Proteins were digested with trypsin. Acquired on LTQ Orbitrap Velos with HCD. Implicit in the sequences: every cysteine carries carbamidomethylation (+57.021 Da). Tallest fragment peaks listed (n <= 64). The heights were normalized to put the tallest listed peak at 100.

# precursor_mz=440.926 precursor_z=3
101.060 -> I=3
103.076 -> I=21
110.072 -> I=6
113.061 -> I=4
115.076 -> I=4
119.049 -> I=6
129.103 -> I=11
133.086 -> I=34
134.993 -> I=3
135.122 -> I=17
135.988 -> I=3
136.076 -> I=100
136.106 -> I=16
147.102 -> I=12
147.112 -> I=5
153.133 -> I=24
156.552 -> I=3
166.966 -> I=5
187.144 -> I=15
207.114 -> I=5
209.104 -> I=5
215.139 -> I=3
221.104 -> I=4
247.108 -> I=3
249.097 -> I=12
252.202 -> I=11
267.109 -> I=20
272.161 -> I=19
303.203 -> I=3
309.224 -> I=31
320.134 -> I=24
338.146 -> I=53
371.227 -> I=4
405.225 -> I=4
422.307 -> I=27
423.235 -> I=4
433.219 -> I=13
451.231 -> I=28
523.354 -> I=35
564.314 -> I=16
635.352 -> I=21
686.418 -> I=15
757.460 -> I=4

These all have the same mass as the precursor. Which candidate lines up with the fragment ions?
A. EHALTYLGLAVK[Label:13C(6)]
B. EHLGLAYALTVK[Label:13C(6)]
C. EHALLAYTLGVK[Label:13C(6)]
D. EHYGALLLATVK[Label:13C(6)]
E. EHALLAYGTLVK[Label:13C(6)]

The answer is C. The b and y ions that match come to 5 for A, 3 for B, 12 for C, 3 for D and 10 for E.

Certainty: 0.99
Fragment ions: immonium Y 136.076; b3+ 338.146; y5+ 523.354; y3+ 309.224; b4+ 451.231; y4+ 422.307; y1+ 153.133; b3-H2O+ 320.134; b6+ 635.352; b2+ 267.109; TLG internal 272.161; y1-H2O+ 135.122; y1-NH3+ 136.106; b5+ 564.314; TL-CO internal 187.144; y6+ 686.418; b4-H2O+ 433.219; b2-H2O+ 249.097; y2+ 252.202; immonium H 110.072; HA internal 209.104; TLGV internal 371.227; a4+ 423.235; y7+ 757.460; TL internal 215.139